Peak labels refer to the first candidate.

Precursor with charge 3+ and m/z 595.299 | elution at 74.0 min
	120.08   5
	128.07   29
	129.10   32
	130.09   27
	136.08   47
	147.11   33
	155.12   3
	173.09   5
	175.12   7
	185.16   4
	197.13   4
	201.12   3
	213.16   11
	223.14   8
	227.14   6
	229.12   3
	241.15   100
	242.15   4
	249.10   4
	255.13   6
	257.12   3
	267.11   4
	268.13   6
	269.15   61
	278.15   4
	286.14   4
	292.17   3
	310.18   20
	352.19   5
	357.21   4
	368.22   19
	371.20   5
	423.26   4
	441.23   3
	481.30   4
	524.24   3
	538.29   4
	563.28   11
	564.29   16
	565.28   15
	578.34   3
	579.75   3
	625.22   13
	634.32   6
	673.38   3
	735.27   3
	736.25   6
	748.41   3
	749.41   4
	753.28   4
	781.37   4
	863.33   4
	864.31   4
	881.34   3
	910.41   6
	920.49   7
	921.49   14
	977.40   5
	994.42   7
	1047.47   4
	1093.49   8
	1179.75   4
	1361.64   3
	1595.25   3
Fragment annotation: y1 +K 147.11, y2 +Y 310.18, y3 +I 423.26, y4 +D 538.29, y6 +NE 781.37, y7 +E 910.41, y8 +H 1047.47, y8^2 524.24, b2 +(+26.02)-IE 269.15, b3 +V 368.22, b4 +L 481.30, b11 1361.64, y1-H2O 129.10, y1-NH3 130.09, y2-H2O 292.17, y9-NH3^2 579.75, a2 241.15, VL-CO internal 185.16, EV-CO internal 201.12, VL internal 213.16, EV internal 229.12, LQ internal 242.15, HE-H2O internal 249.10, QQ internal 257.12, HE internal 267.11, Y immonium 136.08
Top candidate: (+26.02)-IEVLQQHENEDIYK
Conf.: high
PTMs: an acetaldehyde adduct on the N-terminus | Calculated monoisotopic mass: 1782.8788 Da | Share of listed intensity explained: 62% | Bond coverage: 10 of 13 | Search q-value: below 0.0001 | Source protein: Importin subunit alpha-4 (KPNA3, O00505)

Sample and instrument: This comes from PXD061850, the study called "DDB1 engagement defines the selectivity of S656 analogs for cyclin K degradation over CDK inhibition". The sample under study is from Homo sapiens. Recorded for this sample: strain: OCI-AML5; material: cells. Proteins were proteolysed with trypsin. Mass spectrometer Q Exactive HF, fragmentation HCD.